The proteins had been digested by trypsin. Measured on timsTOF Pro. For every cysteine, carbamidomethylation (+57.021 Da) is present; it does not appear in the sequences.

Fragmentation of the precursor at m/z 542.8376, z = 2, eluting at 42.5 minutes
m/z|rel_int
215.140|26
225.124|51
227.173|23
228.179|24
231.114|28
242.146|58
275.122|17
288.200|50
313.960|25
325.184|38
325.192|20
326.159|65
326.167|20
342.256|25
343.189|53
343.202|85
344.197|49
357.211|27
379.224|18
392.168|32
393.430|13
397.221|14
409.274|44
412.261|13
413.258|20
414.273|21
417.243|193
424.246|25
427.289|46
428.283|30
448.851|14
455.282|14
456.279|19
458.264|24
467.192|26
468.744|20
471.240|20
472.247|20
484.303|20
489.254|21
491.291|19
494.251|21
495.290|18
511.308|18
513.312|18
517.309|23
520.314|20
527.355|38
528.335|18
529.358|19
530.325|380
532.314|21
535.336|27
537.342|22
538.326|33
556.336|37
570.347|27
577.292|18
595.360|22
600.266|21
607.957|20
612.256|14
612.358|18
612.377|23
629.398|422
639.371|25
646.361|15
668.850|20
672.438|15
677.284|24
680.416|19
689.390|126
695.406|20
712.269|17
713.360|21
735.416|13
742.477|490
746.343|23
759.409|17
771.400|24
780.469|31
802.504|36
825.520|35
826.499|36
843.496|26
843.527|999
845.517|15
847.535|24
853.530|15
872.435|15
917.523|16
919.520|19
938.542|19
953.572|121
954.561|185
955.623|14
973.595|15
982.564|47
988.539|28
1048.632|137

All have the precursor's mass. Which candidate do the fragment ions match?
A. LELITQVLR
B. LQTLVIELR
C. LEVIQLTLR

Candidate B, LQTLVIELR.

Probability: 99%
Peak identities:
int(TL): 215.140
b2-17: 225.124
b2: 242.146
y2: 288.200
b3-18: 325.184
b3-17: 326.167
b3: 343.202
y7-18^2: 413.258
y3: 417.243
int(TLVI): 427.289
a4: 428.283
int(LVIE): 455.282
b4: 456.279
y4: 530.325
b5-18: 537.342
b5-17: 538.326
y5-17: 612.377
y5: 629.398
y6: 742.477
y7-18: 825.520
y7-17: 826.499
y7: 843.527
y8-18: 953.572
y8-17: 954.561